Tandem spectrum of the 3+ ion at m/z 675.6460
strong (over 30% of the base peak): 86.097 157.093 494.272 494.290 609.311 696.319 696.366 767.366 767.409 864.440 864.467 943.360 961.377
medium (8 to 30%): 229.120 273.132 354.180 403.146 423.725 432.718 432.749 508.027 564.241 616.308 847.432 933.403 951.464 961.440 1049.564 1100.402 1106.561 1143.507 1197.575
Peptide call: IDGETNTDDLSPASDAFTR
Probability correct: 0.90
PTMs: none | Formula: C83H129N23O36 | Calculated monoisotopic mass: 2023.8971 Da | Explained intensity: 35% | Cleavages seen: 8 of 18 | From protein: Aconitate hydratase B (acnB, P56418) | Taxon: Helicobacter pylori | Order not fixed by the main ion series: I1-D2, G3-D9, A16-R19
Annotation:
- 86.10: immonium L/I
- 229.12: b2
- 403.15: internal DGET
- 432.72: y8^2
- 494.27: y4
- 609.31: y5
- 696.32: y6
- 767.37: y7
- 943.36: b9-H2O
- 951.46: y9
- 961.38: b9

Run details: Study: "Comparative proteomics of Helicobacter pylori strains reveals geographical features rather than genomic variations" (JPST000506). Conditions of this sample: organism: Helicobacter pylori. The proteins underwent trypsin digestion.